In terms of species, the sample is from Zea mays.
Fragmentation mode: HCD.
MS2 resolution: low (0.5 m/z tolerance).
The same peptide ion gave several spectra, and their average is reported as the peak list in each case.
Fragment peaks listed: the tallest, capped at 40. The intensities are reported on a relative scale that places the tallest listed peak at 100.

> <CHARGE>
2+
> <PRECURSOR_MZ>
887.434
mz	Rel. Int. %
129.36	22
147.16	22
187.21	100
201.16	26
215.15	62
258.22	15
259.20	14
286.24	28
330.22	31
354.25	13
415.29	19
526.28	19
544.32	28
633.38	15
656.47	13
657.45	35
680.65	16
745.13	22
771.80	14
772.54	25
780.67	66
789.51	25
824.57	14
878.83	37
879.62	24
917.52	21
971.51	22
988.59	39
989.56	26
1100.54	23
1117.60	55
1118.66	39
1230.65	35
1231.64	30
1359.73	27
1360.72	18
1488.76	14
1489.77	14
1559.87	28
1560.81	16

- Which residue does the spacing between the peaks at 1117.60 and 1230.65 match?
  Gap of 113.05 observed, consistent with residue mass 113.08 for leucine or isoleucine (L/I).

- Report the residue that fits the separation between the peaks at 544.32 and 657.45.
  A residue mass of 113.08, that of leucine or isoleucine (L/I), matches the observed gap of 113.13.

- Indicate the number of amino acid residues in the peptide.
  15 residues in total.

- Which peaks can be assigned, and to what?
  187.21 is a2+; 780.67 is y13++; 215.15 is b2+; 1117.60 is y9+; 1118.66 is y9+ isotope; 988.59 is y8+; 878.83 is precursor-H2O++; 1230.65 is y10+; 657.45 is b6+; 1231.64 is y10+ isotope; 286.24 is b3+; 544.32 is b5+; 1559.87 is y13+; 1359.73 is y11+; 989.56 is y8+ isotope; 789.51 is y6+; 1100.54 is y9-NH3+; 971.51 is y8-NH3+; 745.13 is y12++; 147.16 is y1+; 917.52 is y7+; 415.29 is b4+; 526.28 is b5-H2O+; 1360.72 is y11+ isotope; 1560.81 is y13+ isotope; 680.65 is y11++; 258.22 is a3+ or y2-H2O+; 633.38 is y5+; 1489.77 is y12+ isotope; 1488.76 is y12+

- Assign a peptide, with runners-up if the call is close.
  TLAEEIEAQRNENEK (0.99)

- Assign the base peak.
  The ion observed at m/z 187.21 is a2+. It represents the first 2 residues (TL), charge 1+, minus CO.

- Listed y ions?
  y1, y5, y6, y7, y8, y9, y10, y11, y12 and y13.

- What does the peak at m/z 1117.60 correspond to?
  What appears at m/z 1117.60 is y9+, namely the last 9 residues (EAQRNENEK), charge 1+.

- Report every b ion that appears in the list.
  b2, b3, b4, b5 and b6.